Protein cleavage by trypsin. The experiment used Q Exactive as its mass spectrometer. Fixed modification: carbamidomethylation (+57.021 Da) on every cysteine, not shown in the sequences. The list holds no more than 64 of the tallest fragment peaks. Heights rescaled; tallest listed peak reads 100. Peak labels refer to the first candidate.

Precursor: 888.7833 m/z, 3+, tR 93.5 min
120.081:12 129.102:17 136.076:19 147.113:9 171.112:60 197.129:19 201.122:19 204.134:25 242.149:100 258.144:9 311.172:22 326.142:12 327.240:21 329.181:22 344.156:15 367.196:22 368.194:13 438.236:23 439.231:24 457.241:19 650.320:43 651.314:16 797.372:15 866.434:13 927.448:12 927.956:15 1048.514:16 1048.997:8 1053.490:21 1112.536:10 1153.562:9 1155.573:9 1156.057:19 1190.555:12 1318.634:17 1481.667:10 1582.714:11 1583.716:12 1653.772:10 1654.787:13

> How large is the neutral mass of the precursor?
(m/z − 1.00728) × 3 = 2663.328 Da.

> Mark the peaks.
147.113 [y1 +K]; 204.134 [y2 +G]; 367.196 [y3 +Y]; 438.236 [y4 +A]; 650.320 [y6 +PD]; 797.372 [y7 +F]; 1053.490 [y10 +GAQ]; 1190.555 [y11 +H]; 1318.634 [y13 +GA]; 1481.667 [y14 +Y]; 1582.714 [y15 +T]; 1653.772 [y16 +A]; 927.448 [y18^2 +SL]; 1155.573 [y24^2]; 171.112 [b2 +LG]; 242.149 [b3 +A]; 129.102 [y1-H2O]; 201.122 [int LS]; 258.144 [int LSG]; 329.181 [int GALS]; 120.081 [imm. F]; 136.076 [imm. Y]; 927.956 [y18^2 M+1]; 1583.716 [y15 M+1]; 1654.787 [y16 M+1]

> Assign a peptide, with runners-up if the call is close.
LGALSGAGALSLATYGAHGAQFPDAYGK - very strong, 99%

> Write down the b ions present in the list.
b2 and b3.

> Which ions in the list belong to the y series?
y1, y2, y3, y4, y6, y7, y10, y11, y13, y14, y15, y16, y18 and y24.

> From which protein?
Transmembrane protein 256 (RGD1563438_predicted, A6HFU5), residues 11 to 38.